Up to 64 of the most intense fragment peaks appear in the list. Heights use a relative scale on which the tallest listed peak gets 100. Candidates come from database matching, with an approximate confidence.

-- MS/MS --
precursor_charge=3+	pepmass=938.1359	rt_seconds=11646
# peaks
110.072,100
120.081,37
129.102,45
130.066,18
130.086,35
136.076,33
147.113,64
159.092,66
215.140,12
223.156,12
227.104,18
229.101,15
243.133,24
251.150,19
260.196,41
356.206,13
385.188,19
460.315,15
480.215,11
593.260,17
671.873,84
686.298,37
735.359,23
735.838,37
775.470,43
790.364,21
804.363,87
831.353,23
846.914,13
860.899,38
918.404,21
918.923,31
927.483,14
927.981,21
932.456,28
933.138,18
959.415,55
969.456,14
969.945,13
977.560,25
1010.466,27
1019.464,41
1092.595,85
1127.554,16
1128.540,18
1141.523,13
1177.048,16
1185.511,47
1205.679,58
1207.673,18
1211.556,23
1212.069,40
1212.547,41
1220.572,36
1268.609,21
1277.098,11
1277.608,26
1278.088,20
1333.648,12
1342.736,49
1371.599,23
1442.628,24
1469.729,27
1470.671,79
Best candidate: AQRWC[Carbamidomethyl]EQPEWVHIDTTPFASLLK
Confidence: confident
Error: +2.0 ppm; Matched intensity: 80%; Cleavages seen: 15 of 22; Protein: Glucose-6-phosphatase catalytic subunit 1 (G6PC1, P35575); Species: Homo sapiens; Neutral mass: 2811.386 Da; Order not shown by the fragments: A1-R3, W4-E6, P8-E9, P17-F18
Identified fragments: 147.113 y1 +K | 260.196 y2 +L | 460.315 y4 +SL | 775.470 y7 +PFA | 977.560 y9 +TT | 1092.595 y10 +D | 1205.679 y11 +I | 1342.736 y12 +H | 671.873 y12(2+) | 927.483 y16(2+) | 356.206 b3 +AQR | 831.353 b6 +WC[Carbamidomethyl]E | 959.415 b7 +Q | 480.215 b7(2+) | 1185.511 b9 +PE | 593.260 b9(2+) | 1371.599 b10 +W | 686.298 b10(2+) | 1470.671 b11 +V | 735.838 b11(2+) | 804.363 b12(2+) +H | 860.899 b13(2+) +I | 918.404 b14(2+) +D | 1019.464 b16(2+) +TT | 1141.523 b18(2+) +PF | 1177.048 b19(2+) +A | 1220.572 b20(2+) +S | 1277.098 b21(2+) +L | 1333.648 b22(2+) +L | 129.102 y1-18 | 130.086 y1-17 | 1127.554 y19-17(2+) | 1010.466 b16-18(2+) | 1211.556 b20-18(2+) | 1212.069 b20-17(2+) | 1268.609 b21-17(2+) | 932.456 p-17(3+) | 223.156 int HI-28 | 227.104 int PE | 251.150 int HI | 110.072 immonium H | 120.081 immonium F | 159.092 immonium W | 927.981 y16(2+) M+1 | 1277.608 b21(2+) M+1

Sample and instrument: In terms of species, the sample is from Homo sapiens. The sample: method: Q Exactive, LC-MS/MS. The proteins were cleaved with trypsin. Fragmentation method: HCD.